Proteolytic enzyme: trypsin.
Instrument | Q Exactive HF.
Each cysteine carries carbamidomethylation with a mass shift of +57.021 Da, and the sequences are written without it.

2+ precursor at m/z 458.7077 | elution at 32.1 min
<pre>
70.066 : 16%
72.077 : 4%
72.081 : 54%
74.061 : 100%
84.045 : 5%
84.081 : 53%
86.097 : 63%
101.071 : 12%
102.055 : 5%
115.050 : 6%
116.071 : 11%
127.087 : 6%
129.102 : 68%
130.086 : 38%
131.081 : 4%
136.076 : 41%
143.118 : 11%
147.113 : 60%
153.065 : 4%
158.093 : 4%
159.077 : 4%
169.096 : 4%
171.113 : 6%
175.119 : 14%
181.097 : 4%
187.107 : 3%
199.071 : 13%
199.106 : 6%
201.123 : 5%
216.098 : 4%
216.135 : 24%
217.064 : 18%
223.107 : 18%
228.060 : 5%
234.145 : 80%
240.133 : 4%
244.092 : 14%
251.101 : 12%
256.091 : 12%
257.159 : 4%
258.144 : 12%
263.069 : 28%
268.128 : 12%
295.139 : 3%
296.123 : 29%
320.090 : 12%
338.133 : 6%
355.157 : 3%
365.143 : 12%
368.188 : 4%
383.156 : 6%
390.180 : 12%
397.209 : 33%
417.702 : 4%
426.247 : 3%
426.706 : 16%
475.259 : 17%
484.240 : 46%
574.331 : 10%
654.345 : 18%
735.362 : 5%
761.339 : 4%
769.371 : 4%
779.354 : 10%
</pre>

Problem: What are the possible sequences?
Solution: M[+15.9949]N[+0.9840]GLSYSK
ID confidence: 0.99
Next best: n/a

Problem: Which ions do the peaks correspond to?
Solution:
- 234.145: y2
- 129.102: y1-18
- 86.097: imm. L/I
- 147.113: y1
- 84.081: imm. K-17
- 484.240: y4
- 136.076: imm. Y
- 130.086: y1-17
- 397.209: y3
- 263.069: b2
- 216.135: y2-18
- 654.345: y6
- 426.706: precursor-64(2+)
- 199.071: b2-64
- 320.090: b3
- 258.144: internal GLS
- 256.091: b3-64
- 338.133: internal SYS
- 769.371: y7
- 240.133: internal GLS-18

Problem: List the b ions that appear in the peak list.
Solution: b2 and b3.

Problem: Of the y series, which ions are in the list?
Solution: y1, y2, y3, y4, y6 and y7.

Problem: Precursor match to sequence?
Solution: The theoretical m/z is 458.7077, which gives an error of +0.1 ppm.

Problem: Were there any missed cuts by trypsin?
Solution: The peptide contains none.